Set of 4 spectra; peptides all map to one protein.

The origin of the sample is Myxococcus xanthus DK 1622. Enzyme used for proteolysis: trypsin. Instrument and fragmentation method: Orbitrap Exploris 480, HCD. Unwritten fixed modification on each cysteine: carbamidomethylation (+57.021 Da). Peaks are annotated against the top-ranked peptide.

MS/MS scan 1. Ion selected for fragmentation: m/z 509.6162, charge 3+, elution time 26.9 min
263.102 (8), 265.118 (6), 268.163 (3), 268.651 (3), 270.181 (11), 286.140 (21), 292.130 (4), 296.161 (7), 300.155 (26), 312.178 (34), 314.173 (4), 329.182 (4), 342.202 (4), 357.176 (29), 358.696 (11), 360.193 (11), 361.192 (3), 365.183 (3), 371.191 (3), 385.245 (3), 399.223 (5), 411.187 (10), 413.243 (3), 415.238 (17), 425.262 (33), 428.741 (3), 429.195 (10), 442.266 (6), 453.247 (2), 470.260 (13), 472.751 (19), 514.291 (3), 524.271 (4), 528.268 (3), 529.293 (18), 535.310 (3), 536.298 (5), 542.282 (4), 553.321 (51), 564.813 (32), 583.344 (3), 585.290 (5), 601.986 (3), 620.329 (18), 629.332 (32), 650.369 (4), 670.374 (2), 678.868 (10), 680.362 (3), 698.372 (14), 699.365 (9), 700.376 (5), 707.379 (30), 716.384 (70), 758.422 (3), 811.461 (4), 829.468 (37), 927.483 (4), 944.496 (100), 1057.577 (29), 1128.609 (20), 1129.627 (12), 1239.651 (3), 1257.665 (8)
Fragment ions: 312.178 (y2), 425.262 (y3), 553.321 (y4), 716.384 (y5), 358.696 (y5++), 829.468 (y6), 415.238 (y6++), 944.496 (y7), 472.751 (y7++), 1057.577 (y8), 529.293 (y8++), 1128.609 (y9), 564.813 (y9++), 1257.665 (y10), 629.332 (y10++), 678.868 (y11++), 707.379 (y12++), 270.181 (b3), 399.223 (b4), 470.260 (b5), 583.344 (b6), 698.372 (b7), 811.461 (b8), 535.310 (y4-H2O), 536.298 (y4-NH3), 268.651 (y4-NH3++), 699.365 (y5-NH3), 1239.651 (y10-H2O), 620.329 (y10-H2O++), 680.362 (b7-H2O), 442.266 (a5), 670.374 (a7), 286.140 (internal GVE), 292.130 (internal YQ), 296.161 (internal EAI-H2O), 300.155 (internal VEA), 314.173 (internal EAI), 342.202 (internal IDL), 357.176 (internal GVEA), 413.243 (internal VEAI), 429.195 (internal EAID)
Candidate: LGVEAIDLYQIHR
Confidence in the match: almost certain

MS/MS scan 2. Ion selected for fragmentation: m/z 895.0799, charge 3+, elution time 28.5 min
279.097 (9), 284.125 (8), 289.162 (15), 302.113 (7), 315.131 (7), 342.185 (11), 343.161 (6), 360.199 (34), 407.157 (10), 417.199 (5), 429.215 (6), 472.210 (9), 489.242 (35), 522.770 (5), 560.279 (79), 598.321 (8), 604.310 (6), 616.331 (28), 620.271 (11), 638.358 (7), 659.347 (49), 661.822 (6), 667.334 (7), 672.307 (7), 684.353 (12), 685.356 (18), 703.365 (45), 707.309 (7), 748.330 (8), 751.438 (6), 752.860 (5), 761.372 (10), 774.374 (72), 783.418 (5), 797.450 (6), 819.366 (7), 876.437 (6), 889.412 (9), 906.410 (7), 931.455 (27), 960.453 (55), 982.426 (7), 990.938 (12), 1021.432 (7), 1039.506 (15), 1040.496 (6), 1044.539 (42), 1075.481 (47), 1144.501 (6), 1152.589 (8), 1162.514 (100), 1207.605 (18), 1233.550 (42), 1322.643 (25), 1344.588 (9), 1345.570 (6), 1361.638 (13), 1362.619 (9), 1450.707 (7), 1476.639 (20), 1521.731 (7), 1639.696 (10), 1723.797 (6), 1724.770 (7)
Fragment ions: 289.162 (y2), 360.199 (y3), 489.242 (y4), 560.279 (y5), 659.347 (y6), 774.374 (y7), 960.453 (y8), 1075.481 (y9), 1162.514 (y10), 1233.550 (y11), 1476.639 (y13), 1639.696 (y14), 990.938 (y17++), 616.331 (b6), 703.365 (b7), 931.455 (b9), 1044.539 (b10), 522.770 (b10++), 1207.605 (b11), 604.310 (b11++), 1322.643 (b12), 661.822 (b12++), 1521.731 (b14), 761.372 (b14++), 1723.797 (b16), 472.210 (y4-NH3), 1144.501 (y10-H2O), 1344.588 (y12-NH3), 672.307 (y12-H2O++), 982.426 (y17-NH3++), 598.321 (b6-H2O), 685.356 (b7-H2O), 752.860 (b14-NH3++), 889.412 (prec-NH3+++), 279.097 (internal YD), 302.113 (internal DW), 315.131 (internal DQA), 342.185 (internal PML), 407.157 (internal YDQ), 417.199 (internal SDTL), 429.215 (internal LSPM), 748.330 (internal PMLYDQ)
Candidate: AKSDTLSPMLYDQASDWDVAEANR
Confidence in the match: almost certain

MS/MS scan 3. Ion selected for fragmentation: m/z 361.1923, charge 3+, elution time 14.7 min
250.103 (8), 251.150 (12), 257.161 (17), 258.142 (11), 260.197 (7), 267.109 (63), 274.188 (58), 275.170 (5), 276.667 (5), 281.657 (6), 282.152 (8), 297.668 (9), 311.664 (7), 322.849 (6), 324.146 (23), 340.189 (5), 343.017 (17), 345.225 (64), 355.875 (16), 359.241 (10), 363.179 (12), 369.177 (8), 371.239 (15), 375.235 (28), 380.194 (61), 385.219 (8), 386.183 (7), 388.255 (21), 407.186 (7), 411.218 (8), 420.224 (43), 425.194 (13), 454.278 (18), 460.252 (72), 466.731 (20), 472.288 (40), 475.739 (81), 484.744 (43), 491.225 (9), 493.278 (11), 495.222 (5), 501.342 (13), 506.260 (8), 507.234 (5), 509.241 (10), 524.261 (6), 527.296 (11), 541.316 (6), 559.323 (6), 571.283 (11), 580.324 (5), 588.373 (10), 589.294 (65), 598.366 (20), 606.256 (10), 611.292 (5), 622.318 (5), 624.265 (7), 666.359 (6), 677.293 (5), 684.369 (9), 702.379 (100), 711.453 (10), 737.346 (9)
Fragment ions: 274.188 (y2), 345.225 (y3), 460.252 (y4), 589.294 (y5), 702.379 (y6), 420.224 (y7++), 484.744 (y8++), 380.194 (b3), 493.278 (b4), 622.318 (b5), 311.664 (b5++), 737.346 (b6), 369.177 (b6++), 257.161 (y2-NH3), 571.283 (y5-H2O), 684.369 (y6-H2O), 411.218 (y7-H2O++), 475.739 (y8-H2O++), 251.150 (internal HL), 267.109 (internal EH), 495.222 (internal HLED)
Candidate: LEHLEDAVR
Confidence in the match: almost certain
Probable co-eluting peptide: KHNLSLLQK (3+), giving 275.170 (y2), 388.255 (y3), 501.342 (y4), 580.324 (b5), 588.373 (y5)

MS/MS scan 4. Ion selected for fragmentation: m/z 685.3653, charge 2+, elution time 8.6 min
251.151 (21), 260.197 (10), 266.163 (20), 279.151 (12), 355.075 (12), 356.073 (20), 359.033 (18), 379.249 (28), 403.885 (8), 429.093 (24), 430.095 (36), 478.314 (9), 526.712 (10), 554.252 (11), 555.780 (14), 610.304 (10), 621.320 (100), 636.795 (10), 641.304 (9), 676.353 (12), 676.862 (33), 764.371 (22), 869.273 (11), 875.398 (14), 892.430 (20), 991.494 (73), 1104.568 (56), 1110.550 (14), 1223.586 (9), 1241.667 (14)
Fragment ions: 260.197 (y2), 764.371 (y7), 892.430 (y8), 991.494 (y9), 1104.568 (y10), 621.320 (y11++), 266.163 (b2), 379.249 (b3), 478.314 (b4), 1110.550 (b10), 555.780 (b10++), 875.398 (y8-NH3), 676.353 (prec-H2O++), 676.862 (prec-NH3++), 251.151 (internal HI)
Candidate: KHIVQGCEASLK
Confidence in the match: almost certain

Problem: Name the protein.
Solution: Oxidoreductase, aldo/keto reductase family (MXAN_4003, Q1D590).

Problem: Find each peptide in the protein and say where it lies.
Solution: KHIVQGCEASLK (103-114), LGVEAIDLYQIHR (116-128), AKSDTLSPMLYDQASDWDVAEANR (235-258), LEHLEDAVR (292-300).

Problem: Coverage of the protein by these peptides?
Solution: 58 of 326 amino acid residues (18%).